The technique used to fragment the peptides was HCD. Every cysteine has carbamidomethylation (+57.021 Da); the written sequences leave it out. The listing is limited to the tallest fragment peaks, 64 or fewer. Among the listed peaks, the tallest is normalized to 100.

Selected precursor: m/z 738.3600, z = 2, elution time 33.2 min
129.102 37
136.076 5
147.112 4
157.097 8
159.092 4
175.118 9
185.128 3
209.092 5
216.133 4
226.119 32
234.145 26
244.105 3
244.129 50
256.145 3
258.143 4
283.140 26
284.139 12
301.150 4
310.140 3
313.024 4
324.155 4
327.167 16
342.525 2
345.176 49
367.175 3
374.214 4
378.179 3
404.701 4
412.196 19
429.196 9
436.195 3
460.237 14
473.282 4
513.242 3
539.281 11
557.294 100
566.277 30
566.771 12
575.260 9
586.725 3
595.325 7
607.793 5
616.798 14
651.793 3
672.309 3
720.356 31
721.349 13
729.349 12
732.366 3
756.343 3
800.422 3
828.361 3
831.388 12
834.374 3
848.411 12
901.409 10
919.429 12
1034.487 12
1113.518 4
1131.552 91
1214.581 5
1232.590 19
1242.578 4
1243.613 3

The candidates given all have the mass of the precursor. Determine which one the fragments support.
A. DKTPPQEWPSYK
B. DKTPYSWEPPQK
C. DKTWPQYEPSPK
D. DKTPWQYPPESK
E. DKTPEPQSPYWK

Candidate D.

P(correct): 99%
Interpreted peaks: y1-H2O = 129.102, imm Y = 136.076, y1 = 147.112, imm W = 159.092, a2 = 216.133, b2-H2O = 226.119, y2 = 234.145, b2 = 244.129, int PW-CO = 256.145, int PW = 284.139, int PPE = 324.155, b3-H2O = 327.167, b3 = 345.176, int PWQ = 412.196, y4 = 460.237, int TPWQ = 513.242, y5-H2O = 539.281, y5 = 557.294, y9^2 = 566.277, int PWQY = 575.260, y10-H2O^2 = 607.793, y10^2 = 616.798, int PWQYP = 672.309, y6 = 720.356, precursor-H2O^2 = 729.349, y7-NH3 = 831.388, y7 = 848.411, b7-H2O = 901.409, b7 = 919.429, y8 = 1034.487, b9 = 1113.518, y9 = 1131.552, y10-H2O = 1214.581, y10 = 1232.590, b10 = 1242.578